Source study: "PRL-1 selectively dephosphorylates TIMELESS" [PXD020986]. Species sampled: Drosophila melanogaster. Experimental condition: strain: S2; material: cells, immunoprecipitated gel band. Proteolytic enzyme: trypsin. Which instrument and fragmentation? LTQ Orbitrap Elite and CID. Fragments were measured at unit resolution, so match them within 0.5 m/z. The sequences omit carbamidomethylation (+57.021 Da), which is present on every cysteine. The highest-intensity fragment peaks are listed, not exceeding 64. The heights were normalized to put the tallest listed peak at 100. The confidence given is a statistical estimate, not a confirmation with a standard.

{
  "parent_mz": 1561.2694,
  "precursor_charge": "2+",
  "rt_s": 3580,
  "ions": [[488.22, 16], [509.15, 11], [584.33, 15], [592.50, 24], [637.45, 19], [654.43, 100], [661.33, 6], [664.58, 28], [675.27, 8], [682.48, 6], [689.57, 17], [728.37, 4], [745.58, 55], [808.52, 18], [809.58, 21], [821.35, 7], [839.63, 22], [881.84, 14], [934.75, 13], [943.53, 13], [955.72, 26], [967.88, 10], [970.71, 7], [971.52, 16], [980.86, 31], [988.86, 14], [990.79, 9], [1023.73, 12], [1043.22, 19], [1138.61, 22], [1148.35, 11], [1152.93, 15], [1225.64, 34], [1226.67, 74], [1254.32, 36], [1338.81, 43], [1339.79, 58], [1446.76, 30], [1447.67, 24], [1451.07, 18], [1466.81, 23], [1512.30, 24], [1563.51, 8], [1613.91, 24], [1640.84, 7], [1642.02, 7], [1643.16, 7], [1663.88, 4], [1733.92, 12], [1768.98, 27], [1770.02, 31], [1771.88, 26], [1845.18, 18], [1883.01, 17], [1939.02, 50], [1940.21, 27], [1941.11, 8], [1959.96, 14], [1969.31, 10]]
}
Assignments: 637.45 -> y6-NH3 | 654.43 -> y6 | 728.37 -> b6 | 809.58 -> b7-H2O | 839.63 -> y8 | 1023.73 -> y10 or b9-H2O | 1138.61 -> y11 | 1148.35 -> y23++ | 1225.64 -> y12 | 1338.81 -> y13 | 1466.81 -> y14 | 1640.84 -> y16 | 1642.02 -> y16 isotope | 1768.98 -> y17 | 1770.02 -> y17 isotope | 1939.02 -> y19 | 1940.21 -> y19 isotope
Peptide: SQQQQQVTLAAGLQSSQISDALNAAGYTSR (0.90)
PTMs: none
Precursor error: -6.2 ppm
Intensity explained: 36%
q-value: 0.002
From protein: Protein lingerer (lig, Q86S05)
Observed mass: 3120.524 Da
Residues the ladder does not order: S1-Q6, T8-A11, G12-L13, D20-L22, N23-A24, A25-R30